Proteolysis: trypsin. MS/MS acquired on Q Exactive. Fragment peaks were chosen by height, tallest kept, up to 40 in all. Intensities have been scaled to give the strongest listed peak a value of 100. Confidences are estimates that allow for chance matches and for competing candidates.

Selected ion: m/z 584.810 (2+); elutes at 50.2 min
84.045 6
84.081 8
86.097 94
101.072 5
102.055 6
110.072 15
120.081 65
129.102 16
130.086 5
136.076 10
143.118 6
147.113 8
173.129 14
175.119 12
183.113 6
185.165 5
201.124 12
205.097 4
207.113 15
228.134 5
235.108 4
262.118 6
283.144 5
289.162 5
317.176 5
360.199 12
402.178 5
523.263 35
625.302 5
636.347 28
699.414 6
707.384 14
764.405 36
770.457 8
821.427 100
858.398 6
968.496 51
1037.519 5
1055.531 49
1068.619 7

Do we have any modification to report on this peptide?
No reportable modification.

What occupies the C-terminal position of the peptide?
Arginine, symbol R.

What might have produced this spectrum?
1) ISFGGALYAGGR (0.99)

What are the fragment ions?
[(821.427, "y9+"), (86.097, "imm L/I"), (120.081, "imm F"), (968.496, "y10+"), (1055.531, "y11+"), (764.405, "y8+"), (523.263, "y5+"), (636.347, "y6+"), (207.113, "internal SF-CO"), (173.129, "a2+"), (707.384, "y7+"), (360.199, "y4+"), (175.119, "y1+"), (201.124, "b2+"), (136.076, "imm Y"), (183.113, "b2-H2O+"), (262.118, "internal FGG"), (289.162, "y3+"), (1037.519, "y11-H2O+"), (205.097, "internal FG"), (235.108, "internal SF")]

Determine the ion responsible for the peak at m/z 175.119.
m/z 175.119 is identified as y1+, representing the last residue (R), charge 1+.

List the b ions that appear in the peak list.
b2.